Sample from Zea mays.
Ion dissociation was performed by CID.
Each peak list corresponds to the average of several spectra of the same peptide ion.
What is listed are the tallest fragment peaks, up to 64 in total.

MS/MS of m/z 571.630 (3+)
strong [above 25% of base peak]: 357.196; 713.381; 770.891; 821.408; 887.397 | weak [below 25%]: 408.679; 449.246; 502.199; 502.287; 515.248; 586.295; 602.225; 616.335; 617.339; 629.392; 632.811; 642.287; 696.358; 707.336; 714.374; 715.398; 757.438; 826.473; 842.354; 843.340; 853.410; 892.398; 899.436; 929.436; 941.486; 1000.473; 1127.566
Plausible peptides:
* ATLYHWDLPNNLQK (near certain, 99%)
Monoisotopic mass: 1711.8682 Da
Ions assigned: 502.287 y4 | 616.335 y5 | 713.381 y6 | 357.196 y6++ | 826.473 y7 | 941.486 y8 | 1127.566 y9 | 632.811 y10++ | 770.891 y12++ | 821.408 y13++ | 449.246 b4 | 586.295 b5 | 887.397 b7 | 1000.473 b8 | 696.358 y6-NH3 | 515.248 int(TLYH) | 602.225 int(YHWD) | 714.374 y6 isotope